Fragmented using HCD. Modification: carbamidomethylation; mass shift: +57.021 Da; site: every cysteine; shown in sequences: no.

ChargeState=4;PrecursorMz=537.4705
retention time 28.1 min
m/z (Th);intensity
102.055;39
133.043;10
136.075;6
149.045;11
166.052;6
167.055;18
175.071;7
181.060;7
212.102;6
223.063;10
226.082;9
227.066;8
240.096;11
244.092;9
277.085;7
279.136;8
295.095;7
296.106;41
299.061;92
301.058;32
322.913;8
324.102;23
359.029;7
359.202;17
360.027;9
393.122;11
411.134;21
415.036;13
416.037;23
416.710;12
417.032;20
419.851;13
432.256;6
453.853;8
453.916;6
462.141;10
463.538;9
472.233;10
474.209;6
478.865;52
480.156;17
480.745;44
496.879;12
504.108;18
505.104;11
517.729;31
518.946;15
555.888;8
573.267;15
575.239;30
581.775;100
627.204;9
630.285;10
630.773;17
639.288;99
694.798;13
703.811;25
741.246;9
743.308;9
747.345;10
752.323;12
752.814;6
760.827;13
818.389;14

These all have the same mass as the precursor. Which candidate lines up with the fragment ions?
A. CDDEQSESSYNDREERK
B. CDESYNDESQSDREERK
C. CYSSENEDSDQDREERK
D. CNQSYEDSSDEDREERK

Select C (CYSSENEDSDQDREERK).

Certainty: 99%
Ion assignments: 102.055 -> E immonium, 133.043 -> a1, 136.075 -> Y immonium, 175.071 -> internal-SS, 226.082 -> internal-EN-H2O, 244.092 -> internal-EN, 296.106 -> a2, 324.102 -> b2, 359.202 -> y5(2+), 393.122 -> b3-H2O, 411.134 -> b3, 416.710 -> y6(2+), 432.256 -> y3, 472.233 -> y7-NH3(2+), 480.156 -> b4-H2O, 480.745 -> y7(2+), 573.267 -> y9-NH3(2+), 581.775 -> y9(2+), 627.204 -> b5, 630.285 -> y10-H2O(2+), 630.773 -> y10-NH3(2+), 639.288 -> y10(2+), 694.798 -> y11-H2O(2+), 703.811 -> y11(2+), 741.246 -> b6, 752.323 -> y12-NH3(2+), 760.827 -> y12(2+)